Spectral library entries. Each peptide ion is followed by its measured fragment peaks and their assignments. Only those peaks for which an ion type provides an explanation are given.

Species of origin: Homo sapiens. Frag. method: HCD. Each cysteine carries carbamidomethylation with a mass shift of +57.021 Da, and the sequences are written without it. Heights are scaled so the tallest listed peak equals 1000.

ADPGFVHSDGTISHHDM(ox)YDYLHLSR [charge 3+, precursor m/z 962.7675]
110.071|127 imm. H
175.119|24 y1
262.152|25 y2
302.149|162 int. PGF
375.235|53 y3
401.219|59 int. PGFV
488.213|95 b5
512.293|54 y4
538.280|88 int. PGFVH
587.280|79 b6
701.329|46 y11-CH4SO++
724.336|50 b7
733.331|152 y11++
788.439|172 y6
801.852|25 y12++
900.747|535 y23+++
901.079|1000 y23+++ 13C
941.437|22 precursor-CH4SO+++
941.771|50 precursor-CH4SO+++ 13C
948.952|50 y16-CH4SO++
957.100|25 precursor-NH3+++
980.958|68 y16++
981.455|92 y16++ 13C
1038.461|70 y17++
1049.976|83 y18-CH4SO++
1066.539|52 y8
1081.982|172 y18++
1141.490|22 y19-H2O++
1150.512|212 y19++
1168.046|51 y20-CH4SO++
1200.045|61 y20++
1264.596|80 y10-CH4SO
1328.592|62 y10
1401.653|24 y11-CH4SO
ID confidence: 99%

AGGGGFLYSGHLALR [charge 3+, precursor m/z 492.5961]
110.072|75 imm. H
115.050|59 int. GG
120.081|550 imm. F
129.066|296 b2
136.076|216 imm. Y
172.071|68 int. GGG
175.119|220 y1
177.102|145 int. GF-CO
186.087|78 b3
195.088|42 int. GH
205.097|77 int. GF
229.093|64 int. GGGG
233.165|121 int. FL-CO
249.159|198 int. LY-CO
261.159|53 int. FL
262.118|125 int. GGF
277.154|48 int. LY
282.119|56 b5-H2O
288.203|80 y2
305.195|157 y5++
318.182|50 int. GFL
319.140|75 int. GGGF
333.705|78 y6++
359.241|259 y3
377.222|207 y7++
395.203|40 int. SGHL
449.750|40 y8-H2O++
458.754|372 y8++
472.324|314 y4
515.296|182 y9++
609.382|147 y5
666.404|392 y6
735.432|39 y7-H2O
753.436|1000 y7
898.483|41 y8-H2O
916.499|818 y8
1029.583|224 y9
ID confidence: 99%